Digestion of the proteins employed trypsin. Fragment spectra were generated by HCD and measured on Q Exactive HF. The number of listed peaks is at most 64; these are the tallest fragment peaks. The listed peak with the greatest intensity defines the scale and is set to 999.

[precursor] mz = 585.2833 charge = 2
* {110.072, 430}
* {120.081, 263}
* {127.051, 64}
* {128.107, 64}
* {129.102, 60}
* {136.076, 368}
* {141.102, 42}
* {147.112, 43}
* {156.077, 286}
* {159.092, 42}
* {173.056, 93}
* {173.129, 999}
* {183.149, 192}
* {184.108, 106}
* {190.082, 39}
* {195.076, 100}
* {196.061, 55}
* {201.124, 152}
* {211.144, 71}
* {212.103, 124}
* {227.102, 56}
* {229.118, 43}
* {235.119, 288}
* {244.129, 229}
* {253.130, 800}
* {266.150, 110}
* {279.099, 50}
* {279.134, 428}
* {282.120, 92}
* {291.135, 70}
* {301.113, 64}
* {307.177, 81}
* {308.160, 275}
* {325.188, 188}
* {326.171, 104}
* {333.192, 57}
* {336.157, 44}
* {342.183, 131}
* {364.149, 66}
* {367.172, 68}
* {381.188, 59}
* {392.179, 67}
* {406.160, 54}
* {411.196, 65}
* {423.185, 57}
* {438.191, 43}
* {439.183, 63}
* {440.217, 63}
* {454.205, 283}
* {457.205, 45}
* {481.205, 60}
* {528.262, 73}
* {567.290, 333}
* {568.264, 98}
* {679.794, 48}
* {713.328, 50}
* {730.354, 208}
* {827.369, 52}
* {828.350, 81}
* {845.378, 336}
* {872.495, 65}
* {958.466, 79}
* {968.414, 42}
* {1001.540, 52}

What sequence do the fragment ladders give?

The precursor's neutral mass is 1168.552 Da, given m/z 585.2833 and charge 2+.

The y ions, taken from the C-terminus, build up from water plus a proton (19.018):
y1 156.077: +137.059 = H
y2 253.130: +97.053 = P
y3 367.172: +114.042 = N
y4 454.205: +87.033 = S
y5 567.290: +113.085 = L/I
y6 730.354: +163.064 = Y
y7 845.378: +115.024 = D
y8 958.466: +113.088 = L/I
Spacing between the final y ion and MH+: 211.09 = tentatively N + P, order unknown

b series, read from the N-terminus, beginning at a proton (1.007):
b2 212.103: +211.096 = tentatively N + P, order unknown
b3 325.188: +113.085 = L/I
b4 440.217: +115.029 = D

Combined: <211.096>LDYLSNPH. These steps give only the mass of each gap. L stands for leucine or isoleucine, which have the same mass.

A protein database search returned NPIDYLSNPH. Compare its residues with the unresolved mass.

Gap 211.096 -> NP (211.096)
Calculated mass 1168.551 Da; observed 1168.552 Da.

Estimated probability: 0.99
Interpreted peaks: 156.077 [y1 +H]; 253.130 [y2 +P]; 367.172 [y3 +N]; 454.205 [y4 +S]; 567.290 [y5 +L]; 730.354 [y6 +Y]; 845.378 [y7 +D]; 958.466 [y8 +I]; 528.262 [y9^2 +P]; 212.103 [b2 +NP]; 325.188 [b3 +I]; 440.217 [b4 +D]; 235.119 [y2-18]; 713.328 [y6-17]; 827.369 [y7-18]; 828.350 [y7-17]; 195.076 [b2-17]; 307.177 [b3-18]; 308.160 [b3-17]; 184.108 [a2]; 173.129 [internal-LS-28]; 183.149 [internal-PI-28]; 201.124 [internal-LS]; 211.144 [internal-PI]; 229.118 [internal-ID]; 279.099 [internal-DY]; 326.171 [internal-PID]; 110.072 [imm. H]; 136.076 [imm. Y]